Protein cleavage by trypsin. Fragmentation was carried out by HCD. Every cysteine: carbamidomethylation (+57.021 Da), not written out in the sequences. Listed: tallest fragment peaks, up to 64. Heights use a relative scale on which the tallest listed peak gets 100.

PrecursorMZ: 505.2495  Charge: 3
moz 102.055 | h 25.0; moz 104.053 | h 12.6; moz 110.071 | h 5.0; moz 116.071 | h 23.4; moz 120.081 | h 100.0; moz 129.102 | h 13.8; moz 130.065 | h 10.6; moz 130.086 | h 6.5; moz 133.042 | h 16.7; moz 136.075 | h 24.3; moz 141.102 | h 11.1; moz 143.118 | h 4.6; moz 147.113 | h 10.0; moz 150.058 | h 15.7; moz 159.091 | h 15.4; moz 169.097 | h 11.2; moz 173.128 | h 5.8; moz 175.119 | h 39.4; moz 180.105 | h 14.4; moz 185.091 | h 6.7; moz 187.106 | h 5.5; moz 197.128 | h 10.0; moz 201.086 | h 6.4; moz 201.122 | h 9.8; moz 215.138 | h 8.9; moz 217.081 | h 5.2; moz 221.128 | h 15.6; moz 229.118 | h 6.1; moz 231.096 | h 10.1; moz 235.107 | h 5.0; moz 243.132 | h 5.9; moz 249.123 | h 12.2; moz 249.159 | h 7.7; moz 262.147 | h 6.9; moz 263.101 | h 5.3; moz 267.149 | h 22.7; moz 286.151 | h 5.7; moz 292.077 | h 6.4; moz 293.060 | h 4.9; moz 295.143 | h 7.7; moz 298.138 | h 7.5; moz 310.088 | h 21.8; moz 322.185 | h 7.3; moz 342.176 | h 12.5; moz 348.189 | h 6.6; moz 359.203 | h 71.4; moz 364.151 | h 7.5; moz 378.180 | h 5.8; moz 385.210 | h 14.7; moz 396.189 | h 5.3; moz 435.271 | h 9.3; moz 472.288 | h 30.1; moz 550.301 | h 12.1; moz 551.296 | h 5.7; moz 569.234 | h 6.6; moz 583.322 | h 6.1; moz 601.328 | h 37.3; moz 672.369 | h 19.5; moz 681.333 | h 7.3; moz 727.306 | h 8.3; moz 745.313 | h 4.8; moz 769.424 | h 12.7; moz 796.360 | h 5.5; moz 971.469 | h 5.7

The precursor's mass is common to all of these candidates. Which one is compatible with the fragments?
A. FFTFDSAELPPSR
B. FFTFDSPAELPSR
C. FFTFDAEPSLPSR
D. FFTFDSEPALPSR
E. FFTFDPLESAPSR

Best fit: B
Matching b and y ions: 10 for A, 13 for B, 8 for C, 11 for D and 7 for E.

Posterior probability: 99%
Ions assigned:
175.119,y1
262.147,y2
359.203,y3
180.105,y3 2+
472.288,y4
601.328,y5
672.369,y6
769.424,y7
385.210,y7 2+
971.469,y9
295.143,b2
396.189,b3
745.313,b6
342.176,y3-NH3
583.322,y5-H2O
378.180,b3-H2O
727.306,b6-H2O
267.149,a2
141.102,internal-PA-CO
169.097,internal-PA
185.091,internal-SP
201.086,internal-AE
215.138,internal-EL-CO
221.128,internal-FT-CO
235.107,internal-FD-CO
243.132,internal-EL
249.123,internal-FT
263.101,internal-FD
298.138,internal-PAE
364.151,internal-TFD
102.055,Imm-E
120.081,Imm-F